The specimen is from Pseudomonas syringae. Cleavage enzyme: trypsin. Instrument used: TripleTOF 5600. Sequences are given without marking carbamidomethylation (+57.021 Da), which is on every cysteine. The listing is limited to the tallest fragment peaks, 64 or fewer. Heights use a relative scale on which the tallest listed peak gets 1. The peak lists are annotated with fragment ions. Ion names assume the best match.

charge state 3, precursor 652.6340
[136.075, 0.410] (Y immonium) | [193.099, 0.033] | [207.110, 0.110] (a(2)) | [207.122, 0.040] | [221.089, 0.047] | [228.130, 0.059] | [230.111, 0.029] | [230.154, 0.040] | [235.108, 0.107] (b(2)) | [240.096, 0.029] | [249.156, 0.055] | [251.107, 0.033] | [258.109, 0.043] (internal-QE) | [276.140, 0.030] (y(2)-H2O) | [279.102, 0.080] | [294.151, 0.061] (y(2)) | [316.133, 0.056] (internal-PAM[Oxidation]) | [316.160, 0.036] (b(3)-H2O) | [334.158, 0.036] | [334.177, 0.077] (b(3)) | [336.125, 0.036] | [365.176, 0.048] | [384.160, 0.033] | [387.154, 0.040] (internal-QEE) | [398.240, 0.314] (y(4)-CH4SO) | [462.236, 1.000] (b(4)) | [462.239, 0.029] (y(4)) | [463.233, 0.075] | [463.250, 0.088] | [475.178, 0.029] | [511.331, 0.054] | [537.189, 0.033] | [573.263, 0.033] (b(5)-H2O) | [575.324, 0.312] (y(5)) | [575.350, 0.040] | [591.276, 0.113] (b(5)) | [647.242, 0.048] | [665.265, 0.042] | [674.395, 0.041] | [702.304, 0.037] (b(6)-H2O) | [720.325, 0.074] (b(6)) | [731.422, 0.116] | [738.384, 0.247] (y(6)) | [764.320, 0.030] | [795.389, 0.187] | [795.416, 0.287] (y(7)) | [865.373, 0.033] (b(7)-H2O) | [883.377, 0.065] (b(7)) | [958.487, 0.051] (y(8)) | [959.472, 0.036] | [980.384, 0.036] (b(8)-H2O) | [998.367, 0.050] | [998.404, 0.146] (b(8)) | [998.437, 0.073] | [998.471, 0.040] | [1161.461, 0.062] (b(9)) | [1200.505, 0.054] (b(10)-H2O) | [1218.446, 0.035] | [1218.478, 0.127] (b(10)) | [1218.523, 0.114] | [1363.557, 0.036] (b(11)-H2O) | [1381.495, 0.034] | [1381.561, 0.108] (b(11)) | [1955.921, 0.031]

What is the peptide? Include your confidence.
SFVQEEYDYGYIPAM[Oxidation]K (confident)